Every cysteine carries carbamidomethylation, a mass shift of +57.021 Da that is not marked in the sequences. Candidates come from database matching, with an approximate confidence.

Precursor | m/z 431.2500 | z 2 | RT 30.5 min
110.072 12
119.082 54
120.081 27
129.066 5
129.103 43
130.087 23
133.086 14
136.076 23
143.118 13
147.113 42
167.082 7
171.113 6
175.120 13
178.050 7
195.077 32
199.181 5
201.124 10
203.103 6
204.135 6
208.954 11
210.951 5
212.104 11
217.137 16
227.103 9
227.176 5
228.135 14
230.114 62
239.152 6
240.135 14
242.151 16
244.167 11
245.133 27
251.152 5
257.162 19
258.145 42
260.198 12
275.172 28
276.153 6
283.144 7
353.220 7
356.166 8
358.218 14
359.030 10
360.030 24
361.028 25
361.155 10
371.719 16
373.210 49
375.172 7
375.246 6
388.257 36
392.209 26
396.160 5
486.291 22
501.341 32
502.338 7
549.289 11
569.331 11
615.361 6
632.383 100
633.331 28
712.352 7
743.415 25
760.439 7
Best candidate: TQMLLQK
How sure: 99%
Modifications: none
Monoisotopic mass: 860.4790 Da
Explained intensity: 43%
Precursor neutral mass: 860.485 Da
Matched peaks: y(1)-H2O = 129.103, y(1)-NH3 = 130.087, y(1) = 147.113, b(2)-H2O = 212.104, b(2) = 230.114, y(2)-H2O = 257.162, y(2)-NH3 = 258.145, y(2) = 275.172, int MLL = 358.218, b(3) = 361.155, y(3) = 388.257, y(4) = 501.341, y(5)-NH3 = 615.361, y(5) = 632.383, y(6)-NH3 = 743.415, y(6) = 760.439

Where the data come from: Derived from Homo sapiens. Fragmented by HCD.